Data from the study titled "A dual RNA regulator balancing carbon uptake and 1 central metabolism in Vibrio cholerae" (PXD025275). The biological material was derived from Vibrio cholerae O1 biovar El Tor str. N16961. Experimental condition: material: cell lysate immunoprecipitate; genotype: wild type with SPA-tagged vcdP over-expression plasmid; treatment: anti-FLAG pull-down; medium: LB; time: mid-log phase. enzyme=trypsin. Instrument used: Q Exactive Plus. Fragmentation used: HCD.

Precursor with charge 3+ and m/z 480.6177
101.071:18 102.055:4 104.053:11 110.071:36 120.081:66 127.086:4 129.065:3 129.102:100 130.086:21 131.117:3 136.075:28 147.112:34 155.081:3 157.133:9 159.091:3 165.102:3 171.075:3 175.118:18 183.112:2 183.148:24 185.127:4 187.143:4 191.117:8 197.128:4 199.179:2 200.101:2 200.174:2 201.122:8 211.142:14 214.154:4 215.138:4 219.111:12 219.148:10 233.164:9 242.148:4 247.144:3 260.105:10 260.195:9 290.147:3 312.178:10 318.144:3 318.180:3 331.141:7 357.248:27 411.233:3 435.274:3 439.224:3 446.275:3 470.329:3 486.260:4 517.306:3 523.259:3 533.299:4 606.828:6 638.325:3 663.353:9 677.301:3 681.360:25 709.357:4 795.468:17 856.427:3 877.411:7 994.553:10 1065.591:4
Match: KVFAAQSTHLPLK
Probability: 99%
Elemental formula: C67H110N18O17 | Calculated monoisotopic mass: 1438.8296 Da | Intensity explained: 57% | Backbone bonds with an ion: 9 of 12 | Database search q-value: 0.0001 | Species: Vibrio cholerae | Neutral mass: 1438.831 Da
Peak labels:
y1	147.112
y2	260.195
y3	357.248
y4	470.329
y7	795.468
y9	994.553
y10	1065.591
y10^2+	533.299
y11^2+	606.828
b4	446.275
b5	517.306
y1-18	129.102
y1-17	130.086
b2-17	211.142
a2	200.174
internal FAA	290.147
internal VFA	318.180
internal STHL	439.224
imm. Q	101.071
imm. H	110.071
imm. F	120.081